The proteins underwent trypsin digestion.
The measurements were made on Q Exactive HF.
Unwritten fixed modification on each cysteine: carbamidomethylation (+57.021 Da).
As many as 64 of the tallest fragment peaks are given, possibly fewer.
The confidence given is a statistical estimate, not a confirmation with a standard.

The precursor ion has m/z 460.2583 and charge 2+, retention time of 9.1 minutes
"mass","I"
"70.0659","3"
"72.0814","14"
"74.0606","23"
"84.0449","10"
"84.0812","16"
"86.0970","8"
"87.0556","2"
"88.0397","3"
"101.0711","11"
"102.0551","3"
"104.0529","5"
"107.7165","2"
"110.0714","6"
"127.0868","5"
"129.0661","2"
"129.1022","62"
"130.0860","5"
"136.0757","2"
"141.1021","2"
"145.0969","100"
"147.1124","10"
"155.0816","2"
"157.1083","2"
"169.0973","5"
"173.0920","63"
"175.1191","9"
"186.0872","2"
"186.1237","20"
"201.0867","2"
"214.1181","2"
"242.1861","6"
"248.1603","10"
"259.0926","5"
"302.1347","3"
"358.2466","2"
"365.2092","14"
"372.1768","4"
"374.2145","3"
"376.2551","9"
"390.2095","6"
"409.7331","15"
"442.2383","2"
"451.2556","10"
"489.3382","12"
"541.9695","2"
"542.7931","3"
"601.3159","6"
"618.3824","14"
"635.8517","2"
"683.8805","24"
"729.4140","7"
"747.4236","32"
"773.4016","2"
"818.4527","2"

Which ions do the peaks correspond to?
mz,ion
147.1124,y1
248.1603,y2
376.2551,y3
489.3382,y4
618.3824,y5
747.4236,y6
374.2145,y6++
818.4527,y7
409.7331,y7++
173.0920,b2
302.1347,b3
773.4016,b7
129.1022,y1-H2O
130.0860,y1-NH3
358.2466,y3-H2O
729.4140,y6-H2O
365.2092,y6-H2O++
155.0816,b2-H2O
74.0606,a1
145.0969,a2
451.2556,p-H2O++
201.0867,int. AE
242.1861,int. LK
259.0926,int. EE
372.1768,int. EEL
84.0449,Imm-E-H2O
84.0812,Imm-K-NH3
86.0970,Imm-L/I
102.0551,Imm-E

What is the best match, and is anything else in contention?
TAEELKTK
P(correct): 99%

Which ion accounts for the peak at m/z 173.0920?
The peak at m/z 173.0920 belongs to b2, i.e. the first 2 residues (TA), charge 1+.